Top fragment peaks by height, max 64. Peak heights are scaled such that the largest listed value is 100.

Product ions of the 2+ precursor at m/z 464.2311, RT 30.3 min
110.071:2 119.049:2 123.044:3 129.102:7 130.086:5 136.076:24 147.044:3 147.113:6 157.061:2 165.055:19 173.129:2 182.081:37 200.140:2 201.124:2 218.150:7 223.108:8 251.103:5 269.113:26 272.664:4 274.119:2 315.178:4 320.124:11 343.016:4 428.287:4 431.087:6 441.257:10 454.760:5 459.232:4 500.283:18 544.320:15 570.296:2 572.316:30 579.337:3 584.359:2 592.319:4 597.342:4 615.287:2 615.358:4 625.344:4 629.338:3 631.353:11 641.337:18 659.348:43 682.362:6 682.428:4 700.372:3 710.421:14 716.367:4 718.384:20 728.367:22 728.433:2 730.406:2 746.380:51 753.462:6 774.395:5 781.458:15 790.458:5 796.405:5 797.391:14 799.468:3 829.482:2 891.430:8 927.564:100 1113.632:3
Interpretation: ASRGSLSSY 0.99
PTMs: none
Formula: C38H62N12O15
Monoisotopic mass: 926.4458 Da
Precursor mass error: +2.0 ppm
Bonds covered: 5 of 8
Neutral mass: 926.448 Da
Peaks accounted for: 136.076 is immonium Y, 182.081 is y1, 251.103 is y2-H2O, 269.113 is y2, 315.178 is b3, 459.232 is b5, 544.320 is a6, 572.316 is b6, 631.353 is a7, 641.337 is b7-H2O, 659.348 is b7, 718.384 is a8, 728.367 is b8-H2O, 746.380 is b8

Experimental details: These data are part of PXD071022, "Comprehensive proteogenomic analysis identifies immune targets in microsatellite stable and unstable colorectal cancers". The sample material stems from Homo sapiens. Experimental condition: material: primary tumor tissue (colon); clinical group: colorectal adenocarcinoma; extract: HLA class I peptides (W6/32 immunoprecipitation). The peptides were analyzed without enzymatic digestion. Which instrument? Orbitrap Ascend.